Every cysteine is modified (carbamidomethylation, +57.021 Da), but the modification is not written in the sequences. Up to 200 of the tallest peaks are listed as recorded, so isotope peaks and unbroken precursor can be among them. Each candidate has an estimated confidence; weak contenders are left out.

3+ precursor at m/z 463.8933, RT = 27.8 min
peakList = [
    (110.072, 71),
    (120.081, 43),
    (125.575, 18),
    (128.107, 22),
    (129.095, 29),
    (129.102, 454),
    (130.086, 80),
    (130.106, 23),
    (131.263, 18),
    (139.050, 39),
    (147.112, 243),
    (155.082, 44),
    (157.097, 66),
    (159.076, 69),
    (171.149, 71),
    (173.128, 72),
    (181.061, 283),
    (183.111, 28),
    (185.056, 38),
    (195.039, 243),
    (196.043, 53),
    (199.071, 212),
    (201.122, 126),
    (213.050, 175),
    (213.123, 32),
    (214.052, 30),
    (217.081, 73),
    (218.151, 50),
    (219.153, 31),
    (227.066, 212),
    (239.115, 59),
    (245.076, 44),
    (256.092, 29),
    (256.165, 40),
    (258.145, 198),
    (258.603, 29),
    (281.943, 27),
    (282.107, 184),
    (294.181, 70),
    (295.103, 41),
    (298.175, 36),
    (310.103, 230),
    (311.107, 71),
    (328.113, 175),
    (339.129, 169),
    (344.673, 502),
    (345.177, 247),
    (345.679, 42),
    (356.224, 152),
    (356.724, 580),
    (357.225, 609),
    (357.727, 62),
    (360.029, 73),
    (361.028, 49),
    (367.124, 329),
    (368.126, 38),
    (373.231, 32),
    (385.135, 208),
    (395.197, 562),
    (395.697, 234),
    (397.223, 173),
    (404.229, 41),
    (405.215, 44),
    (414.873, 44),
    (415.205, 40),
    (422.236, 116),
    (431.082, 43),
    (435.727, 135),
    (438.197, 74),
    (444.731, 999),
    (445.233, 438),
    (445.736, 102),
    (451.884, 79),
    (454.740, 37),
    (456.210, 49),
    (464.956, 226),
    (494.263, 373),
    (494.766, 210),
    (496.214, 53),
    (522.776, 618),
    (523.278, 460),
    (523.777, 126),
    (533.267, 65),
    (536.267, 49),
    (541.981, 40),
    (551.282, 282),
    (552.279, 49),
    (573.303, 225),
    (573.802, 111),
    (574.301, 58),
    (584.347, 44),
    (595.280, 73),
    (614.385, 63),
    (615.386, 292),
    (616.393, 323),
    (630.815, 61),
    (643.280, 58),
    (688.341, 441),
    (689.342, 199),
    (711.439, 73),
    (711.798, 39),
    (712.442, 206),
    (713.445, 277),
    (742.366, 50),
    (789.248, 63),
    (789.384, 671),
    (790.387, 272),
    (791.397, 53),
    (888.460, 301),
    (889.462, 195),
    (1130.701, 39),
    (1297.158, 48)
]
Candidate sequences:
1. EDTGVVTHEQFK	99%
Formula: C60H92N16O22 | Mass error: +0.6 ppm | Protein match: Serine/threonine-protein kinase PAK 6 (PAK6, Q9NQU5) | Residues: 380-391 | Neutral mass: 1388.658 Da | Order not fixed by the main ion series: none
Annotation: 110.072 H immonium, 120.081 F immonium, 129.102 y1-H2O, 130.086 y1-NH3, 130.106 y1-H2O M+1, 147.112 y1, 157.097 internal GV, 159.076 internal TG, 173.128 internal VT-CO, 183.111 internal VT-H2O, 201.122 internal VT, 217.081 a2, 227.066 b2-H2O, 239.115 internal TH, 245.076 b2, 256.165 internal GVV, 258.145 internal TGV, 294.181 y2, 328.113 b3-H2O, 344.673 y5^2, 345.177 y5^2 M+1, 345.679 y5^2 M+2, 385.135 b4-H2O, 395.197 y6^2, 395.697 y6^2 M+1, 404.229 y3-H2O, 405.215 y3-NH3, 422.236 y3, 435.727 y7-H2O^2, 444.731 y7^2, 445.233 y7^2 M+1, 445.736 y7^2 M+2, 494.263 y8^2, 494.766 y8^2 M+1, 496.214 internal THEQ, 522.776 y9^2, 523.278 y9^2 M+1, 523.777 y9^2 M+2, 533.267 y4-H2O, 551.282 y4, 573.303 y10^2, 573.802 y10^2 M+1, 574.301 y10^2 M+2, 630.815 y11^2, 688.341 y5, 689.342 y5 M+1, 789.384 y6, 790.387 y6 M+1, 791.397 y6 M+2, 888.460 y7, 889.462 y7 M+1

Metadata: The sample was sourced from Homo sapiens. Fragmented using HCD.